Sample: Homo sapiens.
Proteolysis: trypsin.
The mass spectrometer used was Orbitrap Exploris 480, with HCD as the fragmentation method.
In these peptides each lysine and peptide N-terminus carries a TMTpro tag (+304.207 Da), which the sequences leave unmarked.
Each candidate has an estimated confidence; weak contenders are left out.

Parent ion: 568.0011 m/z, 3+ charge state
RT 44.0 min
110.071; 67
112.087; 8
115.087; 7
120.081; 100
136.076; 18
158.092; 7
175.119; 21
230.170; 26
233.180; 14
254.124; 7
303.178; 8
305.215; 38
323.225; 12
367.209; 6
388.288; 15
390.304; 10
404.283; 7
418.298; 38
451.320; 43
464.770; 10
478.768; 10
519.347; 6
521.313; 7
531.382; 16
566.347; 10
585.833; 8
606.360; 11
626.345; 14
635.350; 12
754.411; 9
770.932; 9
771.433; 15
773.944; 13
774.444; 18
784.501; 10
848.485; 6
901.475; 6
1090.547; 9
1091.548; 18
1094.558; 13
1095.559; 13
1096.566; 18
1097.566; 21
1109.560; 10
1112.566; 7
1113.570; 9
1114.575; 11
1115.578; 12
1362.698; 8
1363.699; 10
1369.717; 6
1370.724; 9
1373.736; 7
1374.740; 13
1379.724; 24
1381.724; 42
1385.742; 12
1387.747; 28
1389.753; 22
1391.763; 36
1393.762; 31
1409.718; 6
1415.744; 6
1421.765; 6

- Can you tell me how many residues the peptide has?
  Residue count: 9.

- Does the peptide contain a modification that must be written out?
  None to report.

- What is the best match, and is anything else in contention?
  LLNRFGMDK
Confidence: very strong, 99%

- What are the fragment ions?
  120.08 [imm(F)], 451.32 [y(1)], 418.30 [b(1)], 305.22 [whole tag], 531.38 [b(2)], 626.35 [b(8)^2], 566.35 [y(2)], 390.30 [a(1)], 784.50 [b(4)-NH3], 754.41 [y(4)], 112.09 [imm(R-NH3)], 901.48 [y(5)]

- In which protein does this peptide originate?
  Large ribosomal subunit protein uL18 (RPL5, P46777), residues 109 to 117.

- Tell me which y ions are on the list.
  y1, y2, y4 and y5.